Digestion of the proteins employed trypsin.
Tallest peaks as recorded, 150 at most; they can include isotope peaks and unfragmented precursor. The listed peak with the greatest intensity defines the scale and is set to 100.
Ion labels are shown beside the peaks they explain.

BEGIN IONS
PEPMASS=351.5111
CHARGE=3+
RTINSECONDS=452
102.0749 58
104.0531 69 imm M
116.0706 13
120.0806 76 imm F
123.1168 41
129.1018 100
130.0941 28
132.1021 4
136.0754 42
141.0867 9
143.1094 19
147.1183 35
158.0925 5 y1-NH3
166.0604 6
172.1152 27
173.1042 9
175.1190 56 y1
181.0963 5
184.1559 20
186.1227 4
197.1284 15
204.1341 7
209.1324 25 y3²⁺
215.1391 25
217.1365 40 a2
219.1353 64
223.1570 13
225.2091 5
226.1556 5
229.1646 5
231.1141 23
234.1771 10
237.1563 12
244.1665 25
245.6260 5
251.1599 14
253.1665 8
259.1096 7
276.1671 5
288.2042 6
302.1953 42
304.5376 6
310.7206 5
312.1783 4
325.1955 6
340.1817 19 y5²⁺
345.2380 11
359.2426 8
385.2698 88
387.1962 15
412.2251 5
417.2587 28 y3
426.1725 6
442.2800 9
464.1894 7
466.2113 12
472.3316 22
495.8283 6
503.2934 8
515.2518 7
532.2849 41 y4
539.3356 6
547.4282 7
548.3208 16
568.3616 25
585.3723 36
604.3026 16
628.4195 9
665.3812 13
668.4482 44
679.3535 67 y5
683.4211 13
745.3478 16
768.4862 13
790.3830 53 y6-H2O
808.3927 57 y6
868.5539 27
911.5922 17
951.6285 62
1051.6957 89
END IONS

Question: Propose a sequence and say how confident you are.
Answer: MIEFDNKR - 99%

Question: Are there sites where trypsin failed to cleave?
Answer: 1 in total, after K7.

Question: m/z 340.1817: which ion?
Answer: The peak at m/z 340.1817 is the ion y5²⁺, which here means the last 5 residues (FDNKR), charge 2+.

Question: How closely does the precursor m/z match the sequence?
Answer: That is an error of -0.6 ppm, since the calculated m/z is 351.5113.

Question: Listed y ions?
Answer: y1, y3, y4, y5 and y6.